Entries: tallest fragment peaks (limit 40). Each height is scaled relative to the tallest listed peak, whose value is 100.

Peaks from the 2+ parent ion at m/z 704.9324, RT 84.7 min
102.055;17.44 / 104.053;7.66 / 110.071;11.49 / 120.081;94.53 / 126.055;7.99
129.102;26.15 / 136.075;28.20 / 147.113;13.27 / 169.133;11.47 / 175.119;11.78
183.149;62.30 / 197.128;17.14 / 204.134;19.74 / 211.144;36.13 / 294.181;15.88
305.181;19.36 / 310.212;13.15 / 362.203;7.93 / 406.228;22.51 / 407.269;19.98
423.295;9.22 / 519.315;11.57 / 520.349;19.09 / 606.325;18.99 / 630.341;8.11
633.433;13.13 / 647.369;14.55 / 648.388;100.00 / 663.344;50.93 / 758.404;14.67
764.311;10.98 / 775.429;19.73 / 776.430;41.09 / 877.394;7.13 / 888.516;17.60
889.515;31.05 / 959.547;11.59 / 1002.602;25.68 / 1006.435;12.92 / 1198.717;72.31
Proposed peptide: LPPVLILGPFGTGK - 0.99
Modifications: none; Elemental formula: C69H113N15O16; Theoretical neutral mass: 1407.8490 Da; Share of listed intensity explained: 76%; Bonds covered: 11 of 13; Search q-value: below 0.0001; Protein match: RNA helicase (100680149, A0A7M7GCF6); Protein positions: 459-472; Species: Nasonia vitripennis; Neutral mass: 1407.850 Da; Order not shown by the fragments: P3-V4, P9-F10
Assignments: 120.081 = imm. F, 129.102 = y1-18, 147.113 = y1, 169.133 = PV-28 internal, 183.149 = a2, 197.128 = PV internal, 204.134 = y2, 211.144 = b2, 294.181 = PPV internal, 305.181 = y3, 310.212 = PVL internal, 362.203 = y4, 407.269 = b4, 423.295 = PVLI internal, 520.349 = b5, 606.325 = y6, 633.433 = b6, 648.388 = y13^2, 663.344 = y7, 776.430 = y8, 889.515 = y9, 1002.602 = y10, 1198.717 = y12

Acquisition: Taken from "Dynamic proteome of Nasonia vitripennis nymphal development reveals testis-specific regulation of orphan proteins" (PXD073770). The material is from Nasonia vitripennis. Proteolysis: trypsin. Mass spectrometer used: Q Exactive HF.